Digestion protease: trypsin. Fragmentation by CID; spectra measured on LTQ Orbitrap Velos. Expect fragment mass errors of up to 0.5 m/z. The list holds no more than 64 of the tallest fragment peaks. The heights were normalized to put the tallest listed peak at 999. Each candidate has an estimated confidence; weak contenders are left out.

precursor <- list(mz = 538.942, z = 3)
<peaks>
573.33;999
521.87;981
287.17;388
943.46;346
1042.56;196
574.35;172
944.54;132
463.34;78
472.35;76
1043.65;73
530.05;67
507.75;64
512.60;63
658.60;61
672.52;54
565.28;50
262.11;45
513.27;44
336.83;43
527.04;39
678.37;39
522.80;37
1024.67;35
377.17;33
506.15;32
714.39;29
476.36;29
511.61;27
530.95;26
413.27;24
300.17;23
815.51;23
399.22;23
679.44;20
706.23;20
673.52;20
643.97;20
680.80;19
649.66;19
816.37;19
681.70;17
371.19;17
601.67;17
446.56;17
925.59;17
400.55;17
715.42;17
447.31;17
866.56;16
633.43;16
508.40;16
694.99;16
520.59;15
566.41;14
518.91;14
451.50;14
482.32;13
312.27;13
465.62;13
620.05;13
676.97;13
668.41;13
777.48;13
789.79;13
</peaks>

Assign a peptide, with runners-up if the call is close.
IWLEGDTQVPVDSR, probability 0.99

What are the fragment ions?
262.11 -> y2 | 287.17 -> y5^2+ | 300.17 -> b2 | 336.83 -> y6^2+ | 377.17 -> y3 | 399.22 -> b7-H2O^2+ | 413.27 -> b3 | 463.34 -> b8-H2O^2+ | 472.35 -> b8^2+ | 476.36 -> y4 | 521.87 -> b9^2+ | 573.33 -> y5 | 574.35 -> y5 13C | 672.52 -> y6 | 673.52 -> y6 13C | 714.39 -> b6 | 715.42 -> b6 13C | 815.51 -> b7 | 943.46 -> b8 | 944.54 -> b8 13C | 1042.56 -> b9 | 1043.65 -> b9 13C